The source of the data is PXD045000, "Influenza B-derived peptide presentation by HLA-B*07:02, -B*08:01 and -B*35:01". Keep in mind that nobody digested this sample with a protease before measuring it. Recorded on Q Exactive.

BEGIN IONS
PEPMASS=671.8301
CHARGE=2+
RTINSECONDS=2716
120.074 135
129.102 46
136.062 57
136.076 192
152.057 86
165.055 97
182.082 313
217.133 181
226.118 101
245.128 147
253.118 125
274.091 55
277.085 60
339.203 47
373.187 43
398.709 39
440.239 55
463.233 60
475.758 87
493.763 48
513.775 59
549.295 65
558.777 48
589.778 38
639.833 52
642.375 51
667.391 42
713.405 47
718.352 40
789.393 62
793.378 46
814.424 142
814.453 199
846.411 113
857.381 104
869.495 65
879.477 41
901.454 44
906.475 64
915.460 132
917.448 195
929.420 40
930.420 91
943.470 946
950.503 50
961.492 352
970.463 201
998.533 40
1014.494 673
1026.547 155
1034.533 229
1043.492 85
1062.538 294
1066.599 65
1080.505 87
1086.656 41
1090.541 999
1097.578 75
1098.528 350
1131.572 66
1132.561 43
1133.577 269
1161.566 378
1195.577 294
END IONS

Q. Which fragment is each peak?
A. 136.076 = Y immonium; 182.082 = y(1); 217.133 = a(2); 226.118 = PQ internal; 245.128 = b(2); 253.118 = y(2); 277.085 = M[Oxidation]E internal; 339.203 = PQL internal; 373.187 = b(3); 589.778 = y(10)-17^2+; 642.375 = b(5); 667.391 = PQLRAT internal; 713.405 = b(6); 793.378 = y(7)-64; 814.453 = b(7); 857.381 = y(7); 943.470 = b(8)-18; 961.492 = b(8); 970.463 = y(8); 1034.533 = y(9)-64; 1062.538 = a(9); 1080.505 = y(9)-18; 1090.541 = b(9); 1097.578 = b(10)-64; 1098.528 = y(9); 1131.572 = y(10)-64; 1133.577 = a(10); 1161.566 = b(10); 1195.577 = y(10)

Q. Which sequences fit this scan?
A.
* FPQLRATM[Oxidation]EAY - very strong

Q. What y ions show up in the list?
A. y1, y2, y7, y8, y9 and y10.

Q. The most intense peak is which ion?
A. Ion b(9) is the peak at m/z 1090.541: the first 9 residues (FPQLRATME), charge 1+.

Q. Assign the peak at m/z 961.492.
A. For m/z 961.492, the assignment is b(8): the first 8 residues (FPQLRATM), charge 1+.